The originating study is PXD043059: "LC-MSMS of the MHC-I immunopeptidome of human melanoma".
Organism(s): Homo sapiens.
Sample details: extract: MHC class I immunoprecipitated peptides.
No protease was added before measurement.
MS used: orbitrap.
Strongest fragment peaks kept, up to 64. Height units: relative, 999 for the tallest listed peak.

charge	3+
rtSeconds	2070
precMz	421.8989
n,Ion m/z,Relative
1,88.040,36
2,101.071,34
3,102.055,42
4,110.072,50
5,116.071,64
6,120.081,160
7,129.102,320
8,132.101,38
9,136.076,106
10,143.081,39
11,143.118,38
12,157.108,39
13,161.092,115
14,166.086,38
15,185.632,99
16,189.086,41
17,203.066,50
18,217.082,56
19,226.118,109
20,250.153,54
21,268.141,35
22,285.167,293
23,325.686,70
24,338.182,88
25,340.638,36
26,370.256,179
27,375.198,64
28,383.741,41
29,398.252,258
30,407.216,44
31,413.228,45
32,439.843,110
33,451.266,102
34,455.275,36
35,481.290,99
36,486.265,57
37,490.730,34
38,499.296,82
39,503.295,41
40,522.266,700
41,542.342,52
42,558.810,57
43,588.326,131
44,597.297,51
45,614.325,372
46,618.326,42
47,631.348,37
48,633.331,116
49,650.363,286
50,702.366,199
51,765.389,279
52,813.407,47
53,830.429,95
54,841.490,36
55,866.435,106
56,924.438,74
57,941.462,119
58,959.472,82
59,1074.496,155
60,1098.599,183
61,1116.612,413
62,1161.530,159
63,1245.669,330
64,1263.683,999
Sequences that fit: {"RQITDKAREF": 0.99}
Elemental formula: C54H90N18O17 | Theoretical neutral mass: 1262.6731 Da | Mass error: +1.4 ppm | Share of listed intensity explained: 56% | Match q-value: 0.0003 | Protein's organism: Homo sapiens | Residues the ladder does not order: R1-Q2, R8-E9
Peak assignments: precursor (1263.683) | y4 (522.266) | b5 (614.325) | b2 (285.167) | y5 (650.363) | y6 (765.389) | b3 (398.252) | b9 (1098.599) | a3 (370.256) | imm(F) (120.081) | y5-NH3 (633.331) | y3^2 (226.118) | y7 (866.435) | b4-H2O (481.290) | b4 (499.296) | y5^2 (325.686) | int. TD (217.082) | b4^2 (250.153) | b5-NH3 (597.297) | imm(E) (102.055) | int. TD-CO (189.086) | y1 (166.086) | imm(D) (88.040) | b2-NH3 (268.141) | imm(Q) (101.071)